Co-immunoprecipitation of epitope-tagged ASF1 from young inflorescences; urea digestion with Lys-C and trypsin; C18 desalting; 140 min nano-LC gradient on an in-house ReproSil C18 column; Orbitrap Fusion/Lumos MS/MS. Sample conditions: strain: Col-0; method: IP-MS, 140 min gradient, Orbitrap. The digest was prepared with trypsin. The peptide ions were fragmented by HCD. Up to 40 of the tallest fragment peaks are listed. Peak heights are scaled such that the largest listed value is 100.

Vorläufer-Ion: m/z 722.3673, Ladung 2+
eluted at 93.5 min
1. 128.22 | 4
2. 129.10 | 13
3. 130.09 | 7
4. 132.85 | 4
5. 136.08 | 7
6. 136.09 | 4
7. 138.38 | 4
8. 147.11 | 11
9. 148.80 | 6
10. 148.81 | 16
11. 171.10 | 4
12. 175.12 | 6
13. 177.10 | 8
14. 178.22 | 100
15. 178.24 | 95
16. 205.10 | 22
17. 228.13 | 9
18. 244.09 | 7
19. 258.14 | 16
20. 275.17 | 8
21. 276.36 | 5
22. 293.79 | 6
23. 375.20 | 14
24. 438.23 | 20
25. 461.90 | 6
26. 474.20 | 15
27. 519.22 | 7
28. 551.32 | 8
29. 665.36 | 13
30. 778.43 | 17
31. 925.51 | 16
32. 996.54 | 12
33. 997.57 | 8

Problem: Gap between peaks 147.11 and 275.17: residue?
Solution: The gap amounts to 128.06; the matching residue is glutamine (Q) at residue mass 128.06.

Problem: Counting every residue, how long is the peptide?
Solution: 12 residues in total.

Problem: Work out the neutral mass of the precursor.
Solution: Result 1442.720 Da; calc: (m/z − 1.00728) × 2.

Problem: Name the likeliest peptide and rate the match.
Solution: FGENAFLNIYQK, probability 0.99

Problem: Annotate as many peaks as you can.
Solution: 129.10 -> y1-H2O, 130.09 -> y1-NH3, 136.08 -> imm Y, 147.11 -> y1, 177.10 -> a2, 205.10 -> b2, 258.14 -> y2-NH3, 275.17 -> y2, 375.20 -> FLN internal, 438.23 -> y3, 519.22 -> b5, 551.32 -> y4, 665.36 -> y5, 778.43 -> y6, 925.51 -> y7, 996.54 -> y8

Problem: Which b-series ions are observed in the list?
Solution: b2 and b5.

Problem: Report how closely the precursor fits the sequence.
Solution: Since the calculated m/z is 722.3670, the error works out to +0.4 ppm.

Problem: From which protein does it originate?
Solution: Protein CASP (CASP, Q9LS42), residues 105 to 116; it is shared, with other genes numbering 2.

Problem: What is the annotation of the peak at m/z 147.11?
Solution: That's y1 at m/z 147.11, in other words the last residue (K), charge 1+.